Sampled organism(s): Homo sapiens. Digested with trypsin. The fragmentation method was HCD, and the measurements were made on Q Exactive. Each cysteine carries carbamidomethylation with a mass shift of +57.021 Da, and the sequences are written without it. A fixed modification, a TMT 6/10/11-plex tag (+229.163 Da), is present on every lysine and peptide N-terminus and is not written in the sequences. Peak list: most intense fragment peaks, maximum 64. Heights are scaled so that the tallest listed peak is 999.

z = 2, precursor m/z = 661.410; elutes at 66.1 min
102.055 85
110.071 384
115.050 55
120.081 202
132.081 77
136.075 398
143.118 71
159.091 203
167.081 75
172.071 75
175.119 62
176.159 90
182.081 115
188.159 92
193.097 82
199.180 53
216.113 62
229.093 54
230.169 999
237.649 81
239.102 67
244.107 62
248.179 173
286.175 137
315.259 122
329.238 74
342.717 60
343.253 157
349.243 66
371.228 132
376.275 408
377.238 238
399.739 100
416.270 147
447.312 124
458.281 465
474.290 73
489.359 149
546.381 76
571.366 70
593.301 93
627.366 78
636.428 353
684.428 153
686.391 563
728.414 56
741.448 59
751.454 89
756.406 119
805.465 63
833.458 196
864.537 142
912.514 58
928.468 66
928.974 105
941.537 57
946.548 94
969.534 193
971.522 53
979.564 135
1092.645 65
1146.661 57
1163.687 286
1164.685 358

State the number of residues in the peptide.
Residues: 7.

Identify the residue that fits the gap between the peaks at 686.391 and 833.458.
The match is phenylalanine (F): gap 147.067, residue mass 147.068.

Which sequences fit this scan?
LDLDFLK, 99%

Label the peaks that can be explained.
[(376.28, "y1"), (489.36, "y2"), (636.43, "y3"), (751.45, "y4"), (864.54, "y5"), (979.56, "y6"), (343.25, "b1"), (458.28, "b2"), (571.37, "b3"), (686.39, "b4"), (833.46, "b5"), (946.55, "b6"), (315.26, "a1"), (805.47, "a5"), (120.08, "imm. F"), (230.17, "whole tag")]

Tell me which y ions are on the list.
y1, y2, y3, y4, y5 and y6.